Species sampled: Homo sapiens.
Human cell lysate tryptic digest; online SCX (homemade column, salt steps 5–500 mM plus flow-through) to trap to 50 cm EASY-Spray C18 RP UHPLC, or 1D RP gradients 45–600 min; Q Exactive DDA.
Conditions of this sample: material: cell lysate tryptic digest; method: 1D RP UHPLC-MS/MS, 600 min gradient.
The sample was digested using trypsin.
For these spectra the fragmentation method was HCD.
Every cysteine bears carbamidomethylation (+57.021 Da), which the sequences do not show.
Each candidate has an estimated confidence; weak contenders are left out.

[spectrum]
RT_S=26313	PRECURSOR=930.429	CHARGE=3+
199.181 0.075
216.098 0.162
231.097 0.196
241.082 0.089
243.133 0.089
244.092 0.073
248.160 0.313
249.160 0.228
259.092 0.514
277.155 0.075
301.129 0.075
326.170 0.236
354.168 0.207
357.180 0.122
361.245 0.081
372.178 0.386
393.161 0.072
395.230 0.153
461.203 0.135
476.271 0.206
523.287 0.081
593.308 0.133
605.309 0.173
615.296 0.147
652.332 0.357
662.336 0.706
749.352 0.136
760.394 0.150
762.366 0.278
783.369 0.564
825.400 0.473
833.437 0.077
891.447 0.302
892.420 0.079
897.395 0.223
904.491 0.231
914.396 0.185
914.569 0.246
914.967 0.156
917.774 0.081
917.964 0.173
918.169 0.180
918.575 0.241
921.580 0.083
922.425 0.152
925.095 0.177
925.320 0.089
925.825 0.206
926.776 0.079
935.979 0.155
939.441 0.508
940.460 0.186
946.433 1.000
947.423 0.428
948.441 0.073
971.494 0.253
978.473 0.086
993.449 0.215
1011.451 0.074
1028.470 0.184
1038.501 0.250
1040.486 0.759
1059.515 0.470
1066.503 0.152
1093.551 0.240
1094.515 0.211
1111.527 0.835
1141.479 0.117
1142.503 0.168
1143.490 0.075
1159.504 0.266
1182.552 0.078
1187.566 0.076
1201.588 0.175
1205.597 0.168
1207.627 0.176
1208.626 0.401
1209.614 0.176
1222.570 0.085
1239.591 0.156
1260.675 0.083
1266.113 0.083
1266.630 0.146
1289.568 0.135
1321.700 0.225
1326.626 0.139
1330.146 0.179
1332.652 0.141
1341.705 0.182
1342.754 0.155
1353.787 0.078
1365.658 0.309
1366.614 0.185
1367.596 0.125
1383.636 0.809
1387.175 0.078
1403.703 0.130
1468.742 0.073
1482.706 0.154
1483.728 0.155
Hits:
* EEILENWNMFVGSQATNYGEDLTK selected as M+1 (medium, 80%)
* EEILEN(deam)WNMFVGSQATNYGEDLTK (very low, 5%)
Species: Homo sapiens; Neutral mass: 2788.265 Da (M+1 peak)
Annotation (top candidate):
- 1111.527: y10
- 1383.636: y13
- 1040.486: y9
- 662.336: y6
- 259.092: b2
- 939.441: y8
- 825.400: y7
- 372.178: b3
- 248.160: y2
- 1159.504: b9
- 897.395: b7-NH3
- 354.168: b3-H2O
- 476.271: y4
- 231.097: a2
- 1366.614: y13-NH3
- 1028.470: b8
- 605.309: y5
- 216.098: SQ internal
- 1239.591: y11
- 1482.706: y14
- 922.425: y8-NH3
- 1326.626: y12
- 357.180: LEN internal
- 241.082: b2-H2O
- 243.133: EI internal
- 1222.570: y11-NH3
- 361.245: y3
- 301.129: NW internal
- 1011.451: b8-NH3
- 244.092: EN internal
- 393.161: NMF internal